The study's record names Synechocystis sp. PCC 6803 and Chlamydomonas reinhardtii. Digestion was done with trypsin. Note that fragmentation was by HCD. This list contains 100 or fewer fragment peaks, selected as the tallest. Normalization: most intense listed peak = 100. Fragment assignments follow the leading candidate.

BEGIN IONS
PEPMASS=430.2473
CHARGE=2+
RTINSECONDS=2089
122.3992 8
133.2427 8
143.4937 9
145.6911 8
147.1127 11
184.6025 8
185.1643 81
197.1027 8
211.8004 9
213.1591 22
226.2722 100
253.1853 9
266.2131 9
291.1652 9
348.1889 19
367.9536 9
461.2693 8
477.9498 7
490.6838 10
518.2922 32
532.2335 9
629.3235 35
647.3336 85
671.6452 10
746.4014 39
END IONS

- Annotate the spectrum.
  147.1127 y1 +K | 291.1652 y3 +GS | 348.1889 y4 +G | 461.2693 y5 +L | 518.2922 y6 +G | 647.3336 y7 +E | 746.4014 y8 +V | 213.1591 b2 +LV | 629.3235 y7-H2O | 185.1643 a2

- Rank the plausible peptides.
  LVEGLGGSK (confidence 0.99)

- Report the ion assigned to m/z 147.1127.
  Peak at m/z 147.1127, assigned y1: the last residue (K), charge 1+.

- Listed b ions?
  b2.